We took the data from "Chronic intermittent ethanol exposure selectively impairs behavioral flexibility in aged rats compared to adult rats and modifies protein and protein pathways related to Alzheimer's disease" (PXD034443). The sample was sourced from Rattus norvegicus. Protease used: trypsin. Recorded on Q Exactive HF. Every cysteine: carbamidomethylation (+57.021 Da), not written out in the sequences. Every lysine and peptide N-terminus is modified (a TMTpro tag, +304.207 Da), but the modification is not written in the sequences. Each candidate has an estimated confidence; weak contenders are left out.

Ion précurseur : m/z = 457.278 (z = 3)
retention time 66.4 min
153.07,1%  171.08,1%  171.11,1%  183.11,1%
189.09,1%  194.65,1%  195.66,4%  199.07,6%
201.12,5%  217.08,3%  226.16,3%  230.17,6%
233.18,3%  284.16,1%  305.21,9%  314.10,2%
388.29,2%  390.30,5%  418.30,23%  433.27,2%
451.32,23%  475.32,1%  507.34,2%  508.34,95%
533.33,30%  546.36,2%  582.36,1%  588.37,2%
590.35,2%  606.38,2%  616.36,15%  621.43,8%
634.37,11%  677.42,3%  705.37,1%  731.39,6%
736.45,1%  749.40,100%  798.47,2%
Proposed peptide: IDTDLGK (prob. 99%)
Elemental formula: C48[13C]14H106N10[15N]4O19
Calculated mass: 1368.8110 Da
Share of listed intensity explained: 89%
Cleavages seen: 6 of 6
Measured neutral mass: 1368.812 Da
Marked peaks:
749.40	b4
508.34	y2
533.33	b2
451.32	y1
418.30	b1
616.36	b3-18
634.37	b3
305.21	cleaved tag
621.43	y3
199.07	int. DT-18
731.39	b4-18
390.30	a1
226.16	y1^2
217.08	int. DT
606.38	a3
736.45	y4
171.11	int. LG
189.09	int. DT-28